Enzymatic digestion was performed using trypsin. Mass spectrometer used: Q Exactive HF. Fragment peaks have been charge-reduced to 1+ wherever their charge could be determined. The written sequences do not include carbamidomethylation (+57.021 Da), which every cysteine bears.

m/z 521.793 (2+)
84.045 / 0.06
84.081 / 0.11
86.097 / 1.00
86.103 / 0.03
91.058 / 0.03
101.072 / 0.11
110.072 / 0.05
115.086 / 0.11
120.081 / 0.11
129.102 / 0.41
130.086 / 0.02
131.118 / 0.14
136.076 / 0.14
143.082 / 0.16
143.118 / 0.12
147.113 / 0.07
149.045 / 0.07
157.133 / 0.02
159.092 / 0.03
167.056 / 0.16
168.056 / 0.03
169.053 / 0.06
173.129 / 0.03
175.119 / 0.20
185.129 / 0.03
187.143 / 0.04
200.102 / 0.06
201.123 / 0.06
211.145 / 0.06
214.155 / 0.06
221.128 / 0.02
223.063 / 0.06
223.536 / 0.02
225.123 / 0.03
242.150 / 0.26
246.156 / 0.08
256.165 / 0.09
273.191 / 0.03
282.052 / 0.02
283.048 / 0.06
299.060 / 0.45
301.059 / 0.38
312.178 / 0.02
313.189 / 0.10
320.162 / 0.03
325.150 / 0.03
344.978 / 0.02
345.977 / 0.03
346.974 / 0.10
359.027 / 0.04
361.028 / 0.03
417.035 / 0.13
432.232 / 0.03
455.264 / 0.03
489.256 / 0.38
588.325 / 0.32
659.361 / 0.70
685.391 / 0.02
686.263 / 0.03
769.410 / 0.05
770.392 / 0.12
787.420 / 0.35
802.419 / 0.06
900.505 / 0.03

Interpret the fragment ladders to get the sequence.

From precursor m/z 521.793 and charge 2+, the neutral mass comes to 1041.571 Da.

Starting from water plus a proton (19.018), the y series reads from the C-terminus:
y1 175.119: +156.101 = R
y2 246.156: +71.037 = A
y3 432.232: +186.076 = W
y4 489.256: +57.024 = G
y5 588.325: +99.069 = V
y6 659.361: +71.036 = A
y7 787.420: +128.059 = Q
y8 900.505: +113.085 = L/I
From the final y ion to the whole peptide (MH+): 142.07 = maybe A + A

b series, reading in from the N-terminus, initial value a proton (1.007):
b2 143.082: +142.075 = maybe A + A
b3 256.165: +113.083 = L/I
b5 455.264: +199.099 = a gap consistent with A + Q

These singly charged ions give only part of the sequence: <142.075>LQAVGWAR. Read L as L or I.

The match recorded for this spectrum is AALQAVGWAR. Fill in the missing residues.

142.075 Da is AA, whose residues add up to 142.074.
Total: 1041.572 Da calculated, 1041.571 Da from the precursor.

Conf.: 99%
Peak annotations: 175.119 = y1 | 246.156 = y2 | 432.232 = y3 | 489.256 = y4 | 588.325 = y5 | 659.361 = y6 | 787.420 = y7 | 900.505 = y8 | 143.082 = b2 | 256.165 = b3 | 455.264 = b5 | 770.392 = y7-NH3 | 115.086 = a2 | 157.133 = AL-CO internal | 185.129 = AL internal | 200.102 = QA internal | 214.155 = LQ-CO internal | 242.150 = LQ internal | 313.189 = ALQ internal | 84.045 = immonium Q-NH3 | 86.097 = immonium L/I | 101.072 = immonium Q | 159.092 = immonium W